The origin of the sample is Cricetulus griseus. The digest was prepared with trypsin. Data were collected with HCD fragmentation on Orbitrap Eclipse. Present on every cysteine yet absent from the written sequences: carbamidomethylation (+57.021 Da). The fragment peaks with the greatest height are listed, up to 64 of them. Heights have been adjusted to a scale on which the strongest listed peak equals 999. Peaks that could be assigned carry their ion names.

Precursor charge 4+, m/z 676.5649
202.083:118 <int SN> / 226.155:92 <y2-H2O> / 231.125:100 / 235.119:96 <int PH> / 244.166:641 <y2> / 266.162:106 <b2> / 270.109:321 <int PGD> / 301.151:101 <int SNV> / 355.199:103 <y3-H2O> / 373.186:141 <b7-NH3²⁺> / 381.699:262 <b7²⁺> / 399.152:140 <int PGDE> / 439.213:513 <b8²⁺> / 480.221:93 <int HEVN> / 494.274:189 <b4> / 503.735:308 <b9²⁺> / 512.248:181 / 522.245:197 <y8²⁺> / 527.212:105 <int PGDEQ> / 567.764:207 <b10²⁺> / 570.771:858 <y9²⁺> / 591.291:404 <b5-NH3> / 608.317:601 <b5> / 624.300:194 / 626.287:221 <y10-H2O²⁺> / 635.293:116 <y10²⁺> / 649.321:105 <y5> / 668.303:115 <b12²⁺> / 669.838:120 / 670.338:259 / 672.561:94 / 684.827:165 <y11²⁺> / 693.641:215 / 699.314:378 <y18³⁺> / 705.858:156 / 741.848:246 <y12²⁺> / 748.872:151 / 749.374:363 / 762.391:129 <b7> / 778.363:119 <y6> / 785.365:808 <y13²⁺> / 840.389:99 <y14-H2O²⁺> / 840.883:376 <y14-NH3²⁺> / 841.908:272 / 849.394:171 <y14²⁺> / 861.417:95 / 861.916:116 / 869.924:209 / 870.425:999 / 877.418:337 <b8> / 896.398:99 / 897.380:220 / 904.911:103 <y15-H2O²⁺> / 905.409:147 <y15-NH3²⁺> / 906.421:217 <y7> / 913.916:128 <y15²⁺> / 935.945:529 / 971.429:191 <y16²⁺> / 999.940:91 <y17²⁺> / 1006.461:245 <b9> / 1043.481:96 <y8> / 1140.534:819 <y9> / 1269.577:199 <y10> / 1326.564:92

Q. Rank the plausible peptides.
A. KHEVNPGDEQSNVEPHQEFEEPK
ID confidence: 0.99

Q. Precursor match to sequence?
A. Calculated m/z 676.5625 implies an error of +3.6 ppm.

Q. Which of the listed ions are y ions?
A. y2, y5, y6, y7, y8, y9, y10, y11, y12, y13, y14, y15, y16, y17 and y18.

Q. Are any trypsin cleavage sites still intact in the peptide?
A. The sequence shows 1: after K1.

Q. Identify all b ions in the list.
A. b2, b4, b5, b7, b8, b9, b10 and b12.